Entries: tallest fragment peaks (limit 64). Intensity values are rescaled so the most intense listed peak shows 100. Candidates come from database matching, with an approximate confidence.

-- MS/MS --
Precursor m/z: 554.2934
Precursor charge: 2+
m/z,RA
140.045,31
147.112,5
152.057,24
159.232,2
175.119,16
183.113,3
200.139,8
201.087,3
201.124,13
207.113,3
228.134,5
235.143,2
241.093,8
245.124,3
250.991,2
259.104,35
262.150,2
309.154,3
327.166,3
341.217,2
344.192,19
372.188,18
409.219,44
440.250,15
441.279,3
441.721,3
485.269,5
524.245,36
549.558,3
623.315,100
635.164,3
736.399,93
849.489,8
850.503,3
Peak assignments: y1 +R 175.119; y2 +S 262.150; y3 +F 409.219; y4 +D 524.245; y5 +V 623.315; y6 +L 736.399; y7 +L 849.489; b3 +GSN 259.104; b4 +L 372.188; b5 +L 485.269; y2-NH3 245.124; b3-H2O 241.093; a4 344.192; internal NL-CO 200.139; internal NL 228.134; internal NLL 341.217
Interpretation: GSNLLVDFSR
P(correct): 0.99
Calculated mass: 1106.5720 Da
Mass error: +0.2 ppm
Cleavages seen: 7 of 9
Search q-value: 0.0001
Source protein: Uncharacterized helicase C28H8.3 (C28H8.3, Q09475)
Location: 559-568
Protein's organism: Caenorhabditis elegans
Precursor neutral mass: 1106.572 Da
Order not shown by the fragments: G1-N3

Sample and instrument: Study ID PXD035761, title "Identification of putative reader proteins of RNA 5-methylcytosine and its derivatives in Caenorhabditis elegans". Sampled organism(s): Caenorhabditis elegans. Sample details: material: whole worm lysate, RNA bait pulldown; time: gravid adult; medium: NGM plates with E. coli HB101. For digestion, trypsin was used. The instrument in this experiment was Q Exactive. Note that fragments of known charge are reported as if singly charged.